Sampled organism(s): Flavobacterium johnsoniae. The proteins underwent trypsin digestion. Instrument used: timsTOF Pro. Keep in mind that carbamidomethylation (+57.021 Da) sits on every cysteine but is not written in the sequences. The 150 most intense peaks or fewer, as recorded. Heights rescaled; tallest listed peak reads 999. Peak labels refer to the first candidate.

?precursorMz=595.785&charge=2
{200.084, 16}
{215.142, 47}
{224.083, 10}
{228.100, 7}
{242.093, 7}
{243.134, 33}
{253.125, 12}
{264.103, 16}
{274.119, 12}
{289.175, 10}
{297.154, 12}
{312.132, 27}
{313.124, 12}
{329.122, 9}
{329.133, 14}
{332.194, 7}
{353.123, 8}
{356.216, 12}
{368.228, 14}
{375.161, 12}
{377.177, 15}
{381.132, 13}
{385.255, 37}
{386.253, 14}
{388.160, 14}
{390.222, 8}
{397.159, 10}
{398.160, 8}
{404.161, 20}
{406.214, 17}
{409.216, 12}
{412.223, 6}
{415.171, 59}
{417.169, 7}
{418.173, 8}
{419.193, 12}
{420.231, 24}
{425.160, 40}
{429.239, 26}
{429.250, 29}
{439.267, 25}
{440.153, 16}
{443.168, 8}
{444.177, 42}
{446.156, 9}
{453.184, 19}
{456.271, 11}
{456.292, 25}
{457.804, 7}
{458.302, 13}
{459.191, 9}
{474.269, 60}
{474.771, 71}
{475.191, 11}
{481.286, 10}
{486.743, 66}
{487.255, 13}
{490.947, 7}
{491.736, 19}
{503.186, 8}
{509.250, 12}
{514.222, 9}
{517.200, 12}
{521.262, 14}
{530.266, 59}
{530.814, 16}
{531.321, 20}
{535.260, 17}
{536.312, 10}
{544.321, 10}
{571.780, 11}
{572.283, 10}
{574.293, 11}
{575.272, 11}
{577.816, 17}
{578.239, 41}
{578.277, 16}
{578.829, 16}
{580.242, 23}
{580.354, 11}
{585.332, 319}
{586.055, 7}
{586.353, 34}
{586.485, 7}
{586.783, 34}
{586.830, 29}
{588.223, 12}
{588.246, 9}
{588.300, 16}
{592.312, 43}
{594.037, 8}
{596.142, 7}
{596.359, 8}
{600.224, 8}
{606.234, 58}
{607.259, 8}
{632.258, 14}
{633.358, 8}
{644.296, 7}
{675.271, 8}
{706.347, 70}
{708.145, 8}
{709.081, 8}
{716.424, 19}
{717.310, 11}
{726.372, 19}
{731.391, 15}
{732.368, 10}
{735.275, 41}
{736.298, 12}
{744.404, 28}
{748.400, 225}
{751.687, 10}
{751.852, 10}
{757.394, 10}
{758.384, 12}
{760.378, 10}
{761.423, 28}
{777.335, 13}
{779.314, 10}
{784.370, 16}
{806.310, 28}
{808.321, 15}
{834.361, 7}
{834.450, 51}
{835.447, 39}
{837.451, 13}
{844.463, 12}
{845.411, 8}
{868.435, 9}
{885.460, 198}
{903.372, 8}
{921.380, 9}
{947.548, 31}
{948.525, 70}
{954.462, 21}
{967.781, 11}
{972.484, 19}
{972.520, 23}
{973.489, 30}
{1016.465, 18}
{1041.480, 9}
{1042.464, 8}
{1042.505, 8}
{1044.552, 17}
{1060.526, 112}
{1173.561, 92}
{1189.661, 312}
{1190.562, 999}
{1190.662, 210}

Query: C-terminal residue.
It is arginine (R).

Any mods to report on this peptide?
Modifications to report: none.

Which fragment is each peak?
385.255 = y(3) | 456.292 = y(4) | 585.332 = y(5) | 748.400 = y(6) | 885.460 = y(7) | 972.484 = y(8) | 486.743 = y(8)++ | 530.266 = y(9)++ | 443.168 = b(4) | 606.234 = b(5) | 735.275 = b(6) | 806.310 = b(7) | 903.372 = b(8) | 1016.465 = b(9) | 368.228 = y(3)-NH3 | 439.267 = y(4)-NH3 | 868.435 = y(7)-NH3 | 954.462 = y(8)-H2O | 1042.505 = y(9)-NH3 | 521.262 = y(9)-H2O++ | 425.160 = b(4)-H2O | 588.223 = b(5)-H2O | 415.171 = a(4) | 578.239 = a(5) | 586.783 = prec-H2O++ | 1190.562 = prec | 388.160 = int. SHY | 475.191 = int. SSHY | 517.200 = int. SHYE

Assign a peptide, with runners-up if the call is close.
MSSHYEAPIR
Probability correct: 99%
Probably mixed in: EILKNYPNAK/2 at m/z 595.33, with 243.134 = b(2) | 332.194 = y(3) | 356.216 = b(3) | 592.312 = y(5) | 706.347 = y(6) | 761.423 = b(6) | 834.450 = y(7)